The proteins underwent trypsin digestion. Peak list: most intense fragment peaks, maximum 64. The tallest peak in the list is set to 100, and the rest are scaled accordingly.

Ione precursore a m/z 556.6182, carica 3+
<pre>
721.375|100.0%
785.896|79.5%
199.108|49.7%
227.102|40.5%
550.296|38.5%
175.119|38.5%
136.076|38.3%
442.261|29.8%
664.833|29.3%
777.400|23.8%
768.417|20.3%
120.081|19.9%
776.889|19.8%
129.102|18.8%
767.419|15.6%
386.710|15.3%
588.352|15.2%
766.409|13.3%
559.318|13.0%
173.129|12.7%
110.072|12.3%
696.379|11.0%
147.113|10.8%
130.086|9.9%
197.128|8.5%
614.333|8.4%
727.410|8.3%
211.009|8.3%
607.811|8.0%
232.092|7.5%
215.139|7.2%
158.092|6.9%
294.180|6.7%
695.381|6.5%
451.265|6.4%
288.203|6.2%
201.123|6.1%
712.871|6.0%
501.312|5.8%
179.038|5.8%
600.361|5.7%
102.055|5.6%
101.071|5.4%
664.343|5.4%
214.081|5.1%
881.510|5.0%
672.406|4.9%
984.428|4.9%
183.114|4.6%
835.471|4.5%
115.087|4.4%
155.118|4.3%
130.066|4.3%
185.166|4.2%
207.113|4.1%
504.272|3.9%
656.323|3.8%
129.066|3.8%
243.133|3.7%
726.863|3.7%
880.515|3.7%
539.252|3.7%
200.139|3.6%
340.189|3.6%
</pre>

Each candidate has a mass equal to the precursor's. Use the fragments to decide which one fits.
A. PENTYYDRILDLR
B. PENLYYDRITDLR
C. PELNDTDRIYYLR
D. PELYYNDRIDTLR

Choice C, PELNDTDRIYYLR.

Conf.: 99%
Peaks accounted for: Imm-E = 102.055, Imm-Y = 136.076, y1-17 = 158.092, y1 = 175.119, a2 = 199.108, int. EL-28 = 215.139, b2 = 227.102, int. EL = 243.133, y2 = 288.203, b3 = 340.189, y6^2 = 442.261, y3 = 451.265, y8^2 = 550.296, y9^2 = 607.811, y4 = 614.333, y10-17^2 = 656.323, y10^2 = 664.833, y11^2 = 721.375, y5 = 727.410, y12-18^2 = 776.889, y12^2 = 785.896